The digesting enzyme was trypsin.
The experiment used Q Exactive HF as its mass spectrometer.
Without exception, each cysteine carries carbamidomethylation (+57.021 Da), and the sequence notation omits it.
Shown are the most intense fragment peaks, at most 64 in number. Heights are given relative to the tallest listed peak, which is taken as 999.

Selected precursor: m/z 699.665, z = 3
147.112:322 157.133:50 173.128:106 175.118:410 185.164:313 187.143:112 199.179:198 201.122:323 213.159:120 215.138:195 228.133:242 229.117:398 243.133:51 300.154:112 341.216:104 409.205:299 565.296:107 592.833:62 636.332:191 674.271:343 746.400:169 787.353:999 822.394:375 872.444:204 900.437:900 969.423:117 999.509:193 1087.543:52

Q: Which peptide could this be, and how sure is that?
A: TREGN(deam)DLIVEM(ox)GEAGVFDK, high, 90%

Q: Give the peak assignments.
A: 147.11 y(1), 185.16 int(IV-CO), 201.12 int(DL-CO), 213.16 int(IV), 228.13 int(AGV), 229.12 int(DL), 409.21 y(3), 565.30 y(5), 636.33 y(6), 674.27 b(6), 787.35 b(7), 822.39 y(8), 872.44 a(8), 900.44 b(8), 969.42 y(9), 999.51 b(9)

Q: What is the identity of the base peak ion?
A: What appears at m/z 787.353 is b(7), namely the first 7 residues (TREGNDL), charge 1+.

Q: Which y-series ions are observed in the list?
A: y1, y3, y5, y6, y8 and y9.